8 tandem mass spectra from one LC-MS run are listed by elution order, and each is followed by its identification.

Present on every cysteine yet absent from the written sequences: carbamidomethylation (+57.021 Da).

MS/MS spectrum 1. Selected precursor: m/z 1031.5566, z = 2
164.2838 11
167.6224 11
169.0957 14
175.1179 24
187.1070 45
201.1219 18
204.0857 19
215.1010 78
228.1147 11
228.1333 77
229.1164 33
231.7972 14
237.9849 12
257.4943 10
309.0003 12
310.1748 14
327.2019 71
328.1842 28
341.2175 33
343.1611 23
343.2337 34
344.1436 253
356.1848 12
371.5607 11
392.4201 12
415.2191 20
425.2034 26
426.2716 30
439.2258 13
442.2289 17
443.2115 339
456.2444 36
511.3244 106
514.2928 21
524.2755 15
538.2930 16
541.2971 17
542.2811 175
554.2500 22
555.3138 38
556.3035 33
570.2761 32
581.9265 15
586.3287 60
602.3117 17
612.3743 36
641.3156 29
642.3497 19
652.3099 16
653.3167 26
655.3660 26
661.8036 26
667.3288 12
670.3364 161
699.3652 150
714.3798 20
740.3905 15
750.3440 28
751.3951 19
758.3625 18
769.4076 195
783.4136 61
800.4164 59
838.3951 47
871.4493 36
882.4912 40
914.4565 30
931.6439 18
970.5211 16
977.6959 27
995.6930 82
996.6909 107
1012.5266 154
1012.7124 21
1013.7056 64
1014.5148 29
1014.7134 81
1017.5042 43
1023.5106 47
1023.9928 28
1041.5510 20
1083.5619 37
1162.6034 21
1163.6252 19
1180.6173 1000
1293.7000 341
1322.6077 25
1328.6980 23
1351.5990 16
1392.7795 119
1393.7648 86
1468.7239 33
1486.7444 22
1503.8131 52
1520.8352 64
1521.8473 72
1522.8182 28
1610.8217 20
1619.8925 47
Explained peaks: 1180.6173 y12; 1293.7000 y13; 443.2115 b4; 344.1436 b3; 769.4076 b7; 542.2811 b5; 670.3364 b6; 1012.5266 y10; 1392.7795 y14; 511.3244 y5; 215.1010 b2; 228.1333 VQ internal; 1521.8473 y15 13C; 327.2019 VVQ internal; 1520.8352 y15; 1503.8131 y15-NH3; 1619.8925 y16; 187.1070 a2; 882.4912 b8; 1083.5619 y11; 612.3743 y6; 456.2444 EVVQ internal; 343.2337 y3; 341.2175 QVL internal; 229.1164 VE internal; 426.2716 VVQV internal; 328.1842 VEV internal; 653.3167 b6-NH3; 425.2034 b4-H2O; 343.1611 APSS internal; 1162.6034 y12-H2O; 415.2191 a4; 751.3951 b7-H2O; 201.1219 VE-CO internal; 524.2755 b5-H2O; 169.0957 PA internal; 310.1748 VEV-H2O internal
Call: DVEVVQVLPAPSSETPAPVK (99%)
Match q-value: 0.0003 | Measured neutral mass: 2061.099 Da

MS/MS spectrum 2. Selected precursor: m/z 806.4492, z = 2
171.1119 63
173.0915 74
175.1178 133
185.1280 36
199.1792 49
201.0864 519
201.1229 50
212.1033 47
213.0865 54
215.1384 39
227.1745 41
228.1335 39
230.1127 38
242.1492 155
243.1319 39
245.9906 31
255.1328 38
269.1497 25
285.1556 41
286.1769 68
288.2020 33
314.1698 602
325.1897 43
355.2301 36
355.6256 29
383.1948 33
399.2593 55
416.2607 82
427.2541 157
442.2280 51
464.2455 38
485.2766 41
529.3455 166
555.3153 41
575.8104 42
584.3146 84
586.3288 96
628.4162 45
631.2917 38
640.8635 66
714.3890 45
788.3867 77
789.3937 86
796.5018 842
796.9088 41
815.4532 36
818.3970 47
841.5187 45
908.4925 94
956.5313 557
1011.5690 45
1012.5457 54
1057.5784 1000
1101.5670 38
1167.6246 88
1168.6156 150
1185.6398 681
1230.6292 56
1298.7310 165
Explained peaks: 1057.5784 y9; 796.5018 y7; 1185.6398 y10; 314.1698 b3; 956.5313 y8; 201.0864 b2; 529.3455 y4; 1298.7310 y11; 427.2541 b4; 242.1492 LQ internal; 1168.6156 y10-NH3; 175.1178 y1; 1167.6246 y10-H2O; 584.3146 y10-H2O(2+); 416.2607 y3; 173.0915 a2; 286.1769 a3; 640.8635 y11-H2O(2+); 171.1119 AV internal; 399.2593 a4; 199.1792 IL-CO internal; 212.1033 QT-H2O internal; 628.4162 y5; 555.3153 b5; 227.1745 IL internal; 243.1319 EI internal; 215.1384 EI-CO internal; 230.1127 QT internal; 355.2301 ILQ internal; 288.2020 y2
Call: AEILQTCPAVLQLR (99%)
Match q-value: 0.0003 | Measured neutral mass: 1610.884 Da

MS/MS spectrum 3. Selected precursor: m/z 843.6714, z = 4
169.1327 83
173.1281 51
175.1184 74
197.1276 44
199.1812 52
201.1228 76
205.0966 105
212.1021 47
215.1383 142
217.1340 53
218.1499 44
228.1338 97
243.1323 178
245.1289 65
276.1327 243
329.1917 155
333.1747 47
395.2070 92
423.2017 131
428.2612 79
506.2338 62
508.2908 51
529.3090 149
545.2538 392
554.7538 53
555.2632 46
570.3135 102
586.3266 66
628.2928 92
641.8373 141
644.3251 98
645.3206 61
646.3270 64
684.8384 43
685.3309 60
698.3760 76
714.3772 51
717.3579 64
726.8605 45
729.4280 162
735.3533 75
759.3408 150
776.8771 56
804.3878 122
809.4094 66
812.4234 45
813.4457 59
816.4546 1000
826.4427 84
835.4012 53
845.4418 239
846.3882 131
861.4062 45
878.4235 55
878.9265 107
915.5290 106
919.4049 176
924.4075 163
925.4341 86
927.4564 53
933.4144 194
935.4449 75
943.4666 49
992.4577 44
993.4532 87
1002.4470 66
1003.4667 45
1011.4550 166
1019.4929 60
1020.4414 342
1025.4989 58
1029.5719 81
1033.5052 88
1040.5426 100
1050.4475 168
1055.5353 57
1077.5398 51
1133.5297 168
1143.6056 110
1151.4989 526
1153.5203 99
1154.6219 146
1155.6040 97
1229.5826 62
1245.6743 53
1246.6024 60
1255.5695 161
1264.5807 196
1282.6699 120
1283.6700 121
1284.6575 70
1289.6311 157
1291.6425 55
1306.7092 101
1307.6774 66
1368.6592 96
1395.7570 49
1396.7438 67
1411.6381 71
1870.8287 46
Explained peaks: 816.4546 y8; 1011.4550 b9; 924.4075 b8; 729.4280 y7; 1255.5695 b11; 1289.6311 y12-NH3; 329.1917 y3; 529.3090 y5; 1143.6056 y11; 878.9265 b16(2+) 13C; 915.5290 y9; 1368.6592 b12; 628.2928 b11(2+); 1033.5052 b20(2+); 993.4532 b9-H2O; 1029.5719 y10; 428.2612 y4; 735.3533 b13(2+); 935.4449 b18(2+); 175.1184 y1; 809.4094 b7; 646.3270 b6; 506.2338 b9(2+); 645.3206 y12-NH3(2+); 776.8771 b14-H2O(2+); 878.4235 b16(2+); 554.7538 b10(2+); 943.4666 y19-NH3(2+); 212.1021 GGP internal; 684.8384 b12(2+)
Call: FRPSSAYDSPFLTTNAGGPVYNNVSSLTVGPR (99%)
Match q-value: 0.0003 | Measured neutral mass: 3370.656 Da

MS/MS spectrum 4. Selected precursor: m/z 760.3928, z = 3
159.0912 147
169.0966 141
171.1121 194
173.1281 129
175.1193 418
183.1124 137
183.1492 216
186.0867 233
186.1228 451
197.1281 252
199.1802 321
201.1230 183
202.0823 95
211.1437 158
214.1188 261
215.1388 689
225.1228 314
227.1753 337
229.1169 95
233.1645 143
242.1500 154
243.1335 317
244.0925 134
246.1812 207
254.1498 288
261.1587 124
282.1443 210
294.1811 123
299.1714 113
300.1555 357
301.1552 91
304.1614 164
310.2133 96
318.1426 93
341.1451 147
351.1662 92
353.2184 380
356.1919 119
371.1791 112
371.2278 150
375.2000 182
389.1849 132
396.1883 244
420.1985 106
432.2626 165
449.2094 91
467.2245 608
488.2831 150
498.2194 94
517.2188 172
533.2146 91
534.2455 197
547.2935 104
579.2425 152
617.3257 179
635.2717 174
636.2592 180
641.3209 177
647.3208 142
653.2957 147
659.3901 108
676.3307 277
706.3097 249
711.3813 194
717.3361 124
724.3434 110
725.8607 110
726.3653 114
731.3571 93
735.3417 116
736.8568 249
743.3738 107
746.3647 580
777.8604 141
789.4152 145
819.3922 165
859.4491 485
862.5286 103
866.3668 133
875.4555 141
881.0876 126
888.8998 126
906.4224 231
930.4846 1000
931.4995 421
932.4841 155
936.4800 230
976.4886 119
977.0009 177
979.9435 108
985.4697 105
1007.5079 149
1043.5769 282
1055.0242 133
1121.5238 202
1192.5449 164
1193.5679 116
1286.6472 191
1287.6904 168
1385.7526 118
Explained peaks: 930.4846 y8; 467.2245 b5; 746.3647 y6; 859.4491 y7; 175.1193 y1; 300.1555 y5-H2O(2+); 254.1498 a3; 1043.5769 y9; 396.1883 b4; 282.1443 b3; 1286.6472 y11; 375.2000 y3; 636.2592 b7-NH3; 617.3257 y5; 635.2717 b7-H2O; 304.1614 y2; 579.2425 b6-NH3; 488.2831 y4; 653.2957 b7; 183.1124 a2; 976.4886 b10-NH3; 356.1919 VANA internal; 1385.7526 y12; 299.1714 GLQ internal; 449.2094 b5-H2O
Call: [Gln->pyro-Glu]-QVANAEGLQVNEIALEELAER (90%)
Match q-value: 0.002 | Measured neutral mass: 2278.157 Da

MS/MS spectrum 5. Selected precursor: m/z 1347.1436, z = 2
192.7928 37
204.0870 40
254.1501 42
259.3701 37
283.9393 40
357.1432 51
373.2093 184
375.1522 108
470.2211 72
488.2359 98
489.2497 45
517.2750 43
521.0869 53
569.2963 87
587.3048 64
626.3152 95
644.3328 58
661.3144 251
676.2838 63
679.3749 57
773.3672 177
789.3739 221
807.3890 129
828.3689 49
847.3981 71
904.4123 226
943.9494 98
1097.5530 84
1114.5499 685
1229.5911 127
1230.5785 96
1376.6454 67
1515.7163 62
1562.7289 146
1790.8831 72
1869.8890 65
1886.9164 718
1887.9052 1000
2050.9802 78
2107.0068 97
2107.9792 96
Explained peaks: 1887.9052 y18 13C; 1886.9164 y18; 1114.5499 y11; 661.3144 y7; 904.4123 y9; 789.3739 b8-H2O; 373.2093 b4; 773.3672 y14-NH3(2+); 1562.7289 y14; 807.3890 b8; 1229.5911 y12; 375.1522 TGTD internal; 488.2359 b5; 943.9494 y18(2+); 2107.0068 y20; 626.3152 b7-H2O; 569.2963 b6-H2O; 470.2211 b5-H2O; 847.3981 y8; 1376.6454 y13; 1869.8890 y18-NH3; 587.3048 b6; 644.3328 b7; 254.1501 b3-H2O
Call: LTGTDVGYPGGLWFDPLGWGSGSPEK (90%)
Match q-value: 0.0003 | Measured neutral mass: 2692.273 Da

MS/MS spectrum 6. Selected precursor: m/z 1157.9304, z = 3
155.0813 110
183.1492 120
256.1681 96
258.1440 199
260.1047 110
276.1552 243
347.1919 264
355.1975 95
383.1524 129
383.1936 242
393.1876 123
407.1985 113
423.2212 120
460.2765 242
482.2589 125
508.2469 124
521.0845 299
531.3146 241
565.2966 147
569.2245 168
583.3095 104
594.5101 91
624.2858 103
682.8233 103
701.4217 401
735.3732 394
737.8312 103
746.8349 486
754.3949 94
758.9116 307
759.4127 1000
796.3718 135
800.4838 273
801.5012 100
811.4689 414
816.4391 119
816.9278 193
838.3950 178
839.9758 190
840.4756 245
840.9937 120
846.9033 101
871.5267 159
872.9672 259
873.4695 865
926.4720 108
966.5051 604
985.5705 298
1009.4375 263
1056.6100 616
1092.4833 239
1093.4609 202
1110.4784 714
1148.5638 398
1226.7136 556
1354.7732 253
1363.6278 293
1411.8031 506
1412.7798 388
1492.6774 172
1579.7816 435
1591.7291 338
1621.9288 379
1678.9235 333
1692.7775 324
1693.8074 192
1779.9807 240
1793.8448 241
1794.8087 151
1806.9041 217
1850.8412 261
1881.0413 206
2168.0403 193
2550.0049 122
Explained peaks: 1110.4784 b10; 1056.6100 y11; 1226.7136 y13; 1411.8031 y15; 746.8349 b14(2+); 811.4689 y17(2+); 701.4217 y7; 1621.9288 y17; 1591.7291 b15; 1678.9235 y18; 1692.7775 b16; 985.5705 y10; 1363.6278 b13; 800.4838 y8; 347.1919 y3; 1009.4375 b9; 1850.8412 b18; 1354.7732 y14; 840.4756 y18(2+) 13C; 276.1552 y2; 383.1936 PGVE internal; 460.2765 y4; 531.3146 y5; 1793.8448 b17; 1779.9807 y19; 1092.4833 b10-H2O; 1881.0413 y20; 1093.4609 b10-NH3; 258.1440 y2-H2O; 839.9758 y18(2+); 838.3950 b16-NH3(2+); 1492.6774 b14; 871.5267 y9; 796.3718 b15(2+); 482.2589 PGVEV internal; 393.1876 b4; 155.0813 PG internal; 583.3095 PGVEVT internal; 737.8312 b14-H2O(2+); 846.9033 b16(2+); 355.1975 TPGV internal
Call: TPGHPENFETPGVEVTTGPLGQGIANAVGLALAEK (99%)
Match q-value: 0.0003 | Measured neutral mass: 3470.769 Da

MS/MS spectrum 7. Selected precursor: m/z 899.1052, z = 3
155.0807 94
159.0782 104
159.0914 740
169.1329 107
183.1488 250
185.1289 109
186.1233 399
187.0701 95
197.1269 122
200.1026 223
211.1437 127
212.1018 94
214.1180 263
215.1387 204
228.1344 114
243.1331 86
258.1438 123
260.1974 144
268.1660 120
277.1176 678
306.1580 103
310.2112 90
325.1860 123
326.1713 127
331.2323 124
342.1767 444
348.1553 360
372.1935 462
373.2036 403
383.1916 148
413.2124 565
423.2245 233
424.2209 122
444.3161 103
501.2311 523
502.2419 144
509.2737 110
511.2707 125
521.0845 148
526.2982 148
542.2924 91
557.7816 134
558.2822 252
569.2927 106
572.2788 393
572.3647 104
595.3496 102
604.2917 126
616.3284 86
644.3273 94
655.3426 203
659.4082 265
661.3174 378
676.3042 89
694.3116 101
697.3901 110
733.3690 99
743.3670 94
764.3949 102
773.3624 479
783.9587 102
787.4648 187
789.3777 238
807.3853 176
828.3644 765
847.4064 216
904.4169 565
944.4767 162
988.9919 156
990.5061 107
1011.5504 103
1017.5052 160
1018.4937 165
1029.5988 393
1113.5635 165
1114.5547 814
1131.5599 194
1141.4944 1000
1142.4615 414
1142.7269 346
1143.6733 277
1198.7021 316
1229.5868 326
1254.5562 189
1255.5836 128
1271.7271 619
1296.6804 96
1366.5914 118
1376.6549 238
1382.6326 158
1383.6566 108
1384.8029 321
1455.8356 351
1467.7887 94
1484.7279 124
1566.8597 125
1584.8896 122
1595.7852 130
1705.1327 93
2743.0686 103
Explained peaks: 1141.4944 y10; 828.3644 y7; 501.2311 b4; 372.1935 b3; 572.2788 b5; 789.3777 y14-NH3(2+); 1254.5562 y11; 1382.6326 y12; 988.9919 y18(2+); 197.1269 a2
Call: [Gln->pyro-Glu]-QIFEAFGPVELVQLPTDPETGHCK (90%)
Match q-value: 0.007 | Measured neutral mass: 2694.294 Da
Likely also present: NVQALEIELQSQLALK, 2+, precursor 899.01. Ions: 214.1180 b2; 260.1974 y2; 331.2323 y3; 342.1767 b3; 413.2124 b4; 444.3161 y4; 526.2982 b5; 655.3426 b6; 659.4082 y6; 787.4648 y7; 1029.5988 y9; 1271.7271 y11; 1384.8029 y12; 1455.8356 y13

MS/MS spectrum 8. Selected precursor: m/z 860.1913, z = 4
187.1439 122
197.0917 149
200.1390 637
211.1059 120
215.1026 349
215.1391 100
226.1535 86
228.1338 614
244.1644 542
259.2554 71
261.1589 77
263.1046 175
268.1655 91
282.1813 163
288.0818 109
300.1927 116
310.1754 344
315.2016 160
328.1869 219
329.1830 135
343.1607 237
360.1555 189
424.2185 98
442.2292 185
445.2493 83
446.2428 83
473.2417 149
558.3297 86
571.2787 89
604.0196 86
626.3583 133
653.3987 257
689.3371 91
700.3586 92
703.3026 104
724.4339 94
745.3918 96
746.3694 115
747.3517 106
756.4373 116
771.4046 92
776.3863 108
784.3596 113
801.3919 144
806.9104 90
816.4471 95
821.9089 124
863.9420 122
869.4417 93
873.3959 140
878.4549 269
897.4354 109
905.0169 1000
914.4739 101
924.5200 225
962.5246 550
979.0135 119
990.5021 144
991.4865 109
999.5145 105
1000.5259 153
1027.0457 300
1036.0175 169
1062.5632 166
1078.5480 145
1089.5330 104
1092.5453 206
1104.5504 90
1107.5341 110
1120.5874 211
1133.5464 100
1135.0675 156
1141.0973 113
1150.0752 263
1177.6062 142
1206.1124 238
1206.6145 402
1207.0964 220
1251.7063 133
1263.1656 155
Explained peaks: 905.0169 y18(2+); 200.1390 LN-CO internal; 228.1338 LN internal; 962.5246 y19(2+); 244.1644 y2; 1206.6145 y24(2+) 13C; 215.1026 b2; 310.1754 b3-H2O; 1027.0457 y20(2+); 653.3987 y7; 1206.1124 y24(2+); 924.5200 y10; 328.1869 b3; 360.1555 PFD internal; 442.2292 b4; 263.1046 FD internal; 1062.5632 y21(2+); 315.2016 y3; 197.0917 b2-H2O; 473.2417 PFDL internal; 801.3919 b7; 1177.6062 y23(2+); 329.1830 TLN internal; 626.3583 y13(2+); 1251.7063 y13; 187.1439 TL-CO internal; 300.1927 a3; 756.4373 y15(2+); 784.3596 b7-NH3; 288.0818 GDD internal; 897.4354 b8-NH3; 999.5145 y29(3+); 914.4739 b8; 215.1391 TL internal; 424.2185 b4-H2O; 724.4339 y8; 268.1655 APV internal; 558.3297 PSLFI internal; 226.1535 y2-H2O; 261.1589 LF internal
Call: [Acetyl]-ATLNPFDLLGDDAEDPSLFIAQKEAAPVAAAPK (99%)
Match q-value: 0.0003 | Measured neutral mass: 3436.736 Da

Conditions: This sample is of Nicotiana benthamiana origin. Proteolysis: trypsin. MS instrument: Q Exactive | fragmentation: HCD.